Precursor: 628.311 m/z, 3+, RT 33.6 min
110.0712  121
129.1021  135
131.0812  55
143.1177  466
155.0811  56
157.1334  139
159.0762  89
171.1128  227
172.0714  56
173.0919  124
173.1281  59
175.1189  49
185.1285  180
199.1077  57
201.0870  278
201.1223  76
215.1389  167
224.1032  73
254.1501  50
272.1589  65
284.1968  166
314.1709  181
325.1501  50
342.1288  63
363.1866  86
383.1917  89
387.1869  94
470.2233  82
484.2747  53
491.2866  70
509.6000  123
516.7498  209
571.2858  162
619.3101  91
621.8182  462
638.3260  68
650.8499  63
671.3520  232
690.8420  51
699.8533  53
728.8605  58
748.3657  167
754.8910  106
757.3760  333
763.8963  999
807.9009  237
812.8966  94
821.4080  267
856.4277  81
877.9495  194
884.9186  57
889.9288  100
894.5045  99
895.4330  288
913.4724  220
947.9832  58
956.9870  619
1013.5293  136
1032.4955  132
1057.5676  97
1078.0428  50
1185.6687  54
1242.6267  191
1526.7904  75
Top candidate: NGPTGDVPLHFEAELMR (very high)
Mods: none
Bond coverage: 10 of 16
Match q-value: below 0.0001
From protein: Replicative DNA helicase (Amuc_0427, B2UNF3)
Taxon: Akkermansia muciniphila
Order not shown by the fragments: N1-G2, P8-L9, E12-M16
Identified fragments:
- 621.8182: y10++
- 757.3760: y13++
- 895.4330: y7
- 807.9009: y14++
- 671.3520: y11++
- 516.7498: y8++
- 1242.6267: y10
- 314.1709: internal-AEL
- 748.3657: y6
- 571.2858: y15+++
- 1032.4955: y8
- 110.0712: immonium H
- 470.2233: internal-PTGDV
- 856.4277: y15++
- 728.8605: y12++
- 172.0714: b2
- 175.1189: y1
Likely also present: GLIAEISALDPEDKYGFAKKSEK/4 at m/z 628.09, with b2 171.1128, b3 284.1968, y3 363.1866, b5 484.2747, y8 894.5045, y9 1057.5676, y10 1185.6687, y13 1526.7904

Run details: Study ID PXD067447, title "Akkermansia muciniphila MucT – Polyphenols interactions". The sample originates from Akkermansia muciniphila ATCC BAA-835. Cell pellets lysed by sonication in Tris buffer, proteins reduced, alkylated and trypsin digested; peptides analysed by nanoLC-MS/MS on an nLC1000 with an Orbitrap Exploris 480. Enzyme used for proteolysis: trypsin. MS2 spectra: HCD, acquired on Orbitrap Exploris 480.